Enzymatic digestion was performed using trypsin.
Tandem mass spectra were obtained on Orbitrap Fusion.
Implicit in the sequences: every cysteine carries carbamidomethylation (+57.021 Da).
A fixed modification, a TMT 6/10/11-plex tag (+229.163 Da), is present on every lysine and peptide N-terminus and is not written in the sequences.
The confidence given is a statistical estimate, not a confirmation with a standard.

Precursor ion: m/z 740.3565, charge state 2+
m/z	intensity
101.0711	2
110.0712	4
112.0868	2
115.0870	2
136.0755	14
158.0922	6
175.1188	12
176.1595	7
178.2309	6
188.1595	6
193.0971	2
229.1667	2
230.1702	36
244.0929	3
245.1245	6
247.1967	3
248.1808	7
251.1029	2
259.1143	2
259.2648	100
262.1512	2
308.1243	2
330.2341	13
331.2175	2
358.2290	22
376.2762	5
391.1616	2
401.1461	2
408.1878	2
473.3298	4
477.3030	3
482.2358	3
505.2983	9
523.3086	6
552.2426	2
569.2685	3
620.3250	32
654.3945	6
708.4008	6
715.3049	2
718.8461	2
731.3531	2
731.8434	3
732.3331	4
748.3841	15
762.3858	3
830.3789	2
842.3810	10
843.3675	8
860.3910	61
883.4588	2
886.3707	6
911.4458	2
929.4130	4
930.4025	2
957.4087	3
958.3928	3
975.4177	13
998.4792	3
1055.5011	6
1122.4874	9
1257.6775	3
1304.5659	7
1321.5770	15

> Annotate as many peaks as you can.
y1 = 175.1188, y2 = 262.1512, y4 = 482.2358, y5 = 569.2685, y6 = 732.3331, y7 = 860.3910, y8 = 975.4177, y9 = 1122.4874, b1 = 358.2290, b2 = 505.2983, b3 = 620.3250, b4 = 748.3841, b5 = 911.4458, b6 = 998.4792, b7 = 1055.5011, y1-NH3 = 158.0922, y2-NH3 = 245.1245, y3-NH3 = 408.1878, y5-NH3 = 552.2426, y6-NH3 = 715.3049, y7-H2O = 842.3810, y7-NH3 = 843.3675, y8-H2O = 957.4087, y8-NH3 = 958.3928, a1 = 330.2341, a2 = 477.3030, precursor-H2O 2+ = 731.3531, precursor-NH3 2+ = 731.8434, internal N(+0.98)Q = 244.0929, internal YS = 251.1029, internal YSG = 308.1243, internal FN(+0.98)Q = 391.1616, imm Q = 101.0711, imm R-NH3 = 112.0868, imm Y = 136.0755, intact tag = 230.1702

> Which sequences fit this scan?
QFN(+0.98)QYSGYSR (99%)

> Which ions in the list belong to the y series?
y1, y2, y4, y5, y6, y7, y8 and y9.

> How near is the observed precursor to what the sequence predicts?
Using the theoretical m/z of 740.3569, one obtains an error of -0.6 ppm.

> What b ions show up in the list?
b1, b2, b3, b4, b5, b6 and b7.

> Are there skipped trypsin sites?
Zero missed sites.